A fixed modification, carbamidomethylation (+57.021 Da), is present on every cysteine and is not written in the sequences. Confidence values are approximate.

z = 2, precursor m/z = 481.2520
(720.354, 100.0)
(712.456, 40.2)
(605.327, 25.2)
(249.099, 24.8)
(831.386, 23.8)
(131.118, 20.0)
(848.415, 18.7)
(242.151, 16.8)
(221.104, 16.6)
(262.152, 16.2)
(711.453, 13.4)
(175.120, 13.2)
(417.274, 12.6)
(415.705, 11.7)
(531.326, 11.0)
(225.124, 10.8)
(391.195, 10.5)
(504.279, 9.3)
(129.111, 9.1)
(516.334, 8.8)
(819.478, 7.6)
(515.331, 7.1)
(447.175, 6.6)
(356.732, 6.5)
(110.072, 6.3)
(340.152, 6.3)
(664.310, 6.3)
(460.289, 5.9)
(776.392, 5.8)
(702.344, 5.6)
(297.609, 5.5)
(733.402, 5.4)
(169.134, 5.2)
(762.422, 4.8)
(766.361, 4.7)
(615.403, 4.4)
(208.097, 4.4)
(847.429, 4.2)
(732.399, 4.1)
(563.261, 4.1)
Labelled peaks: 175.120 is y_1 | 262.152 is y_2 | 391.195 is y_3 | 504.279 is y_4 | 605.327 is y_5 | 720.354 is y_6 | 848.415 is y_7 | 242.151 is b_2 | 702.344 is y_6-H2O | 831.386 is y_7-NH3 | 415.705 is y_7-H2O(2+) | 225.124 is b_2-NH3 | 340.152 is b_3-NH3
Likeliest peptide: LQDTLESR
P(correct): 99%
Competing matches: none
Precursor mass error: +1.9 ppm
Explained intensity: 51%
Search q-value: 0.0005
From protein: Hypothetical conserved protein (RHE_CH02340, Q2K7R6)
Residues: 993-1000
Species: Rhizobium etli
Observed mass: 960.489 Da

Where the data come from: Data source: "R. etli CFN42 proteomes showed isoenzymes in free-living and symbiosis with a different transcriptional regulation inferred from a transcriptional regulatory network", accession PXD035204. This one is from Rhizobium etli CFN 42. Protein cleavage by trypsin. Measured on LTQ (HCD).